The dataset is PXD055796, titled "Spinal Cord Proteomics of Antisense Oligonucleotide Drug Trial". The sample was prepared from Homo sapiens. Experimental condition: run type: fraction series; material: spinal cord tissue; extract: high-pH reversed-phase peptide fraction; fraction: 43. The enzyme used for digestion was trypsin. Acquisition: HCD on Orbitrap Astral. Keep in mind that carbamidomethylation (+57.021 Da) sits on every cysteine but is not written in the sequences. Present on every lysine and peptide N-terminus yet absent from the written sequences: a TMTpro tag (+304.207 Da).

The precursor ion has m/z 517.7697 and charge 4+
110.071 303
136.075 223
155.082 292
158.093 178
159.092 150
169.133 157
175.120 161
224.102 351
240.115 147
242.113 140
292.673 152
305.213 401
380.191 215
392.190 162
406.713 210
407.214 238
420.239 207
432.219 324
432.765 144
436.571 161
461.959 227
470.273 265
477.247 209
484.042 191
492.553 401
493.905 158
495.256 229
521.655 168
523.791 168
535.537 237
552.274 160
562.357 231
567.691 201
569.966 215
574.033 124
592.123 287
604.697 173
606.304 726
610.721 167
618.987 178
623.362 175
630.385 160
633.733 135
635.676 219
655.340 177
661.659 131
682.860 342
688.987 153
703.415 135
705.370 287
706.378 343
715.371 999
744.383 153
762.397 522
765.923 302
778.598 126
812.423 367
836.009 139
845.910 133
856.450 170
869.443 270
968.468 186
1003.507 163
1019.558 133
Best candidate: DGEVGPSGPVGPP[Oxidation]GLAGER
Match probability: 70%
Alternatives: other 30%
Observed mass: 2067.050 Da
Fragment assignments: y1 (175.12), y4 (432.22), y7 (715.37), y8 (812.42), y8^2 (406.71), y9 (869.44), b1 (420.24), b3 (606.30), b4 (705.37), b5 (762.40), b8 (1003.51), y1-NH3 (158.09), b5-H2O (744.38), int GPS-H2O (224.10), int GPS (242.11), int PSGPVG (495.26), cleaved tag (305.21)